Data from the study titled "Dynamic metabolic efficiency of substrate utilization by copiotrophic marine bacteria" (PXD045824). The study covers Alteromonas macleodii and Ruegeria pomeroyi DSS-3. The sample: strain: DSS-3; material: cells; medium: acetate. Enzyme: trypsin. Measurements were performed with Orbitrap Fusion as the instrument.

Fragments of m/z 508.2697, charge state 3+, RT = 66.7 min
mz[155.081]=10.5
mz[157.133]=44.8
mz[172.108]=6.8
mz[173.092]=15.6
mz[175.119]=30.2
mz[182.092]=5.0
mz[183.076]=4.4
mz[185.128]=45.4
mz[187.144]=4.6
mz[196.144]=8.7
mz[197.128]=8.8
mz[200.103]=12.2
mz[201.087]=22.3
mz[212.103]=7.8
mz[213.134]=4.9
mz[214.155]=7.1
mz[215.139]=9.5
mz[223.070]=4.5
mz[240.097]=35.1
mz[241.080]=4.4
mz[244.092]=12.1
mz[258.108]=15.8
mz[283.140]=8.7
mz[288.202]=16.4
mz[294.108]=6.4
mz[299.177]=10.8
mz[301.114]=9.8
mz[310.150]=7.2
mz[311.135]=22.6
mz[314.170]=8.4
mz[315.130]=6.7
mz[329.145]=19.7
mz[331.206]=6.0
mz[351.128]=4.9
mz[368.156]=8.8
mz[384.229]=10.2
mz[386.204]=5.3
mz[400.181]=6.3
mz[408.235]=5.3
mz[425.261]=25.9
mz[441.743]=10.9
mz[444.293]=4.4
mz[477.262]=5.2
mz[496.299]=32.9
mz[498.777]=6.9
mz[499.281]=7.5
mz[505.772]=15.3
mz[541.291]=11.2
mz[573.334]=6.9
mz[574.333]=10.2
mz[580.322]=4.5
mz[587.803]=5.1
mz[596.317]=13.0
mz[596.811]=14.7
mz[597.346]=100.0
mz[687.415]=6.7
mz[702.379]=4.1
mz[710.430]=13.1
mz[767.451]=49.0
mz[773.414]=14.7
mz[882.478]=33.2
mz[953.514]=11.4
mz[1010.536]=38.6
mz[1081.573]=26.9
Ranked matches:
1) IAEQAGADGITAHLR	65%
2) LAEQAGADGITAHLR	35%
Measured neutral mass: 1521.787 Da
Peak assignments, taking the likeliest candidate: int TA-H2O (155.081), a2 (157.133), int QA-CO (172.108), int TA (173.092), y1 (175.119), int AE-H2O (183.076), b2 (185.128), int IT-CO (187.144), int IT-H2O (197.128), int QA (200.103), int AE (201.087), y3++ (213.134), int IT (215.139), int EQ-H2O (240.097), int GAD (244.092), int EQ (258.108), y2 (288.202), y5++ (299.177), int GADG (301.114), int TAH (310.150), int AEQ-H2O (311.135), b3 (314.170), int AGAD (315.130), int AEQ (329.145), y7++ (384.229), int AEQA (400.181), y3-NH3 (408.235), y3 (425.261), y8++ (441.743), y9++ (477.262), y4 (496.299), y10++ (505.772), y11++ (541.291), y5-NH3 (580.322), y12-H2O++ (596.317), y12-NH3++ (596.811), y5 (597.346), y6 (710.430), y7 (767.451), y8 (882.478), y9 (953.514), y10 (1010.536), y11 (1081.573)